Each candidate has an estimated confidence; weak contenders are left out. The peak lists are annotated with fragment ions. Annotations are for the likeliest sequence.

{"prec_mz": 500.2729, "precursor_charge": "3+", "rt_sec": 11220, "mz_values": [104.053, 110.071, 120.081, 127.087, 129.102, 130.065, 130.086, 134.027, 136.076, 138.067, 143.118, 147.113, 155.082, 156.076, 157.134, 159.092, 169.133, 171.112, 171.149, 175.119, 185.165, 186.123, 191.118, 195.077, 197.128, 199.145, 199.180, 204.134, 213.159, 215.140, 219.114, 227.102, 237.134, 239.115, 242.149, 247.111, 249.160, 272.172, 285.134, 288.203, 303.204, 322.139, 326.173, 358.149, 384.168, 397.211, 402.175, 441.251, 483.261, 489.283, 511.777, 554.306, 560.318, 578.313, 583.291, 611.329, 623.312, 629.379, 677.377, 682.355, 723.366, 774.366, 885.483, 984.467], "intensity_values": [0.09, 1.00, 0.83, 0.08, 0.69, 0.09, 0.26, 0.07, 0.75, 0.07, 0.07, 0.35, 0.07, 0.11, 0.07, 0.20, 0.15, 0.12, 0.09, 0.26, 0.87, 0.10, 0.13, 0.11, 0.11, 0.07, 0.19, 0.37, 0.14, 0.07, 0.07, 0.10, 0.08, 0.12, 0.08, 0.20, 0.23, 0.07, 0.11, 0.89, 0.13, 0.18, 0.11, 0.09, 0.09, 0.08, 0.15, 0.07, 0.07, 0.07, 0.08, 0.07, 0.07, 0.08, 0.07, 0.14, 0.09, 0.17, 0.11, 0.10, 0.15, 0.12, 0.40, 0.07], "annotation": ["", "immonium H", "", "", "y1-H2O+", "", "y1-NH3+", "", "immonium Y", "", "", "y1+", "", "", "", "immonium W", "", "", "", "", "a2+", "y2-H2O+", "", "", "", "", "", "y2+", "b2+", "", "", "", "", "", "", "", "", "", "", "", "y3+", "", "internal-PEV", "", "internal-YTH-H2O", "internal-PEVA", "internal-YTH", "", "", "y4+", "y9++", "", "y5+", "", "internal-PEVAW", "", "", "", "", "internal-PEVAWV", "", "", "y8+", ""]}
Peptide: VIYTHPEVAWVGK (confident)
Molecular formula: C72H107N17O18 | Calculated monoisotopic mass: 1497.7980 Da | Backbone bonds with an ion: 8 of 12 | Residues the ladder does not order: V1-I2, Y3-T4, P6-V8

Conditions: Species in the dataset: Callithrix jacchus and Mus musculus. The study tracks how the protein composition of the postsynaptic density changes during brain development in mice (2 to 12 weeks) and common marmosets (0 to 24 months) using label-free proteomics of purified postsynaptic density fractions. This dataset holds a single marmoset brain run, so it supports no within-dataset comparison. Sample conditions: health: normal; time: adult; extract: postsynaptic density fraction. The protease here was trypsin. Instrument: Q Exactive HF-X; fragmentation: HCD.